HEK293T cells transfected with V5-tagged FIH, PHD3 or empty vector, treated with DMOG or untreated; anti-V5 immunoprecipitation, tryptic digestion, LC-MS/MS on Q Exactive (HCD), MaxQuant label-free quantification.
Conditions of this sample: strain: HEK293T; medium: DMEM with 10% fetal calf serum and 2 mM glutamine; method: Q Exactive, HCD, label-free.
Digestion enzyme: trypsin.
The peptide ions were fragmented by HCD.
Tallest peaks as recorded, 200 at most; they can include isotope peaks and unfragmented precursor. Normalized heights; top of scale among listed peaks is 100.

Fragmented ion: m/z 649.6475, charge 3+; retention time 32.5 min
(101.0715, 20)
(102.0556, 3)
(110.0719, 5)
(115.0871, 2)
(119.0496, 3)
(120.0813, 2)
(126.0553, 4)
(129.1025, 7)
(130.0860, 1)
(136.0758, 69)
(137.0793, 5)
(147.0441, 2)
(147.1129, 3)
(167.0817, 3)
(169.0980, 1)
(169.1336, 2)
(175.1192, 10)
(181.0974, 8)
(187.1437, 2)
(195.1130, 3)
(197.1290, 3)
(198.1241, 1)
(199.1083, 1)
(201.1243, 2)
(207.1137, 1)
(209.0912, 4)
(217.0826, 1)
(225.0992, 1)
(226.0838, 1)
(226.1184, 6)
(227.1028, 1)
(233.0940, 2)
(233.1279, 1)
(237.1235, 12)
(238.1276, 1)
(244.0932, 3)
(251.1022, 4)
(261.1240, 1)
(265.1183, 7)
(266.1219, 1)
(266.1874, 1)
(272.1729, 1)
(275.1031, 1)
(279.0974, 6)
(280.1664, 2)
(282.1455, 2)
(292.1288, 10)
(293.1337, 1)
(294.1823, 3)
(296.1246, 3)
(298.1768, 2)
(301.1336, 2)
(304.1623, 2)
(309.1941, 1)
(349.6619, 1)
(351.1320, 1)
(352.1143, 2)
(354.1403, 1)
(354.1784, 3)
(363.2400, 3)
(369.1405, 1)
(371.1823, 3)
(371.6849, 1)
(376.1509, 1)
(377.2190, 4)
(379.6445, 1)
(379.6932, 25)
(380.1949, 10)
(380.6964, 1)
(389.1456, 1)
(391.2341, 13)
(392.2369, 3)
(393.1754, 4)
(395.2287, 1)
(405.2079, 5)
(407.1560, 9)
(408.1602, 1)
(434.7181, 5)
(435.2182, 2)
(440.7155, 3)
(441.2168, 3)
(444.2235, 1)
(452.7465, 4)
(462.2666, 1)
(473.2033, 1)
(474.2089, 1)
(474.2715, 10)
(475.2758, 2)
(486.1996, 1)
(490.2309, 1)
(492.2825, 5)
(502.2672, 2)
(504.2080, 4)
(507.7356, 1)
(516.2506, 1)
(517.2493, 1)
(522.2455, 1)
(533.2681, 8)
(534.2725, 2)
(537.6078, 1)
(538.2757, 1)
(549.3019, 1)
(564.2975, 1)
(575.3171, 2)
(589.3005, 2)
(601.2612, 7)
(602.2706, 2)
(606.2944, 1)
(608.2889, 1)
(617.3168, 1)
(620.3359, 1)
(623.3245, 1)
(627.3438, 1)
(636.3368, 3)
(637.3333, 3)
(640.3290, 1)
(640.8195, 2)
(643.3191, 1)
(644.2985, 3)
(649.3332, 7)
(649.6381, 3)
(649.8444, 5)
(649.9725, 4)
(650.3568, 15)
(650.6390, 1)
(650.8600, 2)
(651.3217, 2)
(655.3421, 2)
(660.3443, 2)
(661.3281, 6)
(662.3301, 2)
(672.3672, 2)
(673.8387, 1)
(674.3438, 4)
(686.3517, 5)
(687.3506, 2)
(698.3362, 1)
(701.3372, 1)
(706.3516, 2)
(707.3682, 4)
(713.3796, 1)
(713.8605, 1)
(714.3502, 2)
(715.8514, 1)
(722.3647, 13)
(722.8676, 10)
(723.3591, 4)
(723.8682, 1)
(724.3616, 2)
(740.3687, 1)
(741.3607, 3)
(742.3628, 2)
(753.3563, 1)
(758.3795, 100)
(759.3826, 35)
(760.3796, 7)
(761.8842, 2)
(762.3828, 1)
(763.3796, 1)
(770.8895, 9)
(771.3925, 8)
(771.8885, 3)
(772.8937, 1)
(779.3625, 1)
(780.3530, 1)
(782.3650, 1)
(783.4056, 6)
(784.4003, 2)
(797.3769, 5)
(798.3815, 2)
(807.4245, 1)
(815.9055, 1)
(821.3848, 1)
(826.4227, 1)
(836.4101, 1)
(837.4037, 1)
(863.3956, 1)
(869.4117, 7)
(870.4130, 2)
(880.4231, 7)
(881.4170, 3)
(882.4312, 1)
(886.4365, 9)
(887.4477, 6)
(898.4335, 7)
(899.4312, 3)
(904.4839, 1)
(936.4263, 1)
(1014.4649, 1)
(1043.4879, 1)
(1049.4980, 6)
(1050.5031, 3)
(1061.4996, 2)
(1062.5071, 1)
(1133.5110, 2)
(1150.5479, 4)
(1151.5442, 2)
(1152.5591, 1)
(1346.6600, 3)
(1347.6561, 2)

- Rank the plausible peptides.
  #1 YDQPPPVTYQPQQTER, very strong

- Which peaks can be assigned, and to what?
  101.0715 Imm-Q | 102.0556 Imm-E | 136.0758 Imm-Y | 137.0793 Imm-Y 13C | 169.1336 int(PV-CO) | 175.1192 y1 | 195.1130 int(PP) | 197.1290 int(PV) | 198.1241 int(QP-CO) | 201.1243 int(VT) | 226.1184 int(QP) | 237.1235 int(TY-CO) | 238.1276 int(TY-CO) 13C | 244.0932 int(DQ) | 251.1022 a2 | 265.1183 int(TY) | 266.1219 int(TY) 13C | 279.0974 b2 | 280.1664 int(PVT-H2O) | 292.1288 int(YQ) | 293.1337 int(YQ) 13C | 294.1823 int(PPV) | 298.1768 int(PVT) | 304.1623 y2 | 354.1784 int(QPQ) | 371.1823 y6-NH3^2+ | 371.6849 y6-NH3^2+ 13C | 379.6932 y6^2+ | 380.1949 y6^2+ 13C | 380.6964 y6^2+ 13C2 | 389.1456 b3-H2O | 391.2341 int(PPPV) | 392.2369 int(PPPV) 13C | 393.1754 int(TYQ) | 395.2287 int(PPVT) | 405.2079 y3 | 407.1560 b3 | 408.1602 b3 13C | 434.7181 y7-H2O^2+ | 435.2182 y7-H2O^2+ 13C | 486.1996 b4-H2O | 490.2309 int(TYQP) | 492.2825 int(PPPVT) | 504.2080 b4 | 533.2681 y4 | 534.2725 y4 13C | 589.3005 int(PVTYQ) | 601.2612 b5 | 643.3191 y5-H2O | 644.2985 y5-NH3 | 655.3421 int(PPPVTY) | 661.3281 y5 | 662.3301 y5 13C | 673.8387 y11^2+ | 686.3517 int(PPVTYQ) | 687.3506 int(PPVTYQ) 13C | 722.3647 y12^2+ | 722.8676 y12^2+ 13C | 740.3687 y6-H2O | 758.3795 y6 | 759.3826 y6 13C | 760.3796 y6 13C2 | 761.8842 y13-H2O^2+ | 762.3828 y13-H2O^2+ 13C | 770.8895 y13^2+ | 771.3925 y13^2+ 13C | 771.8885 y13^2+ 13C2 | 780.3530 b7-NH3 | 797.3769 b7 | 798.3815 b7 13C | 869.4117 y7-NH3 | 870.4130 y7-NH3 13C | 880.4231 b8-H2O | 886.4365 y7 | 887.4477 y7 13C | 898.4335 b8 | 899.4312 b8 13C | 1043.4879 b9-H2O | 1049.4980 y8 | 1050.5031 y8 13C | 1061.4996 b9 | 1062.5071 b9 13C | 1133.5110 y9-NH3 | 1150.5479 y9 | 1151.5442 y9 13C | 1346.6600 y11 | 1347.6561 y11 13C

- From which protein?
  Protein salvador homolog 1 (SAV1, Q9H4B6), residues 273 to 288.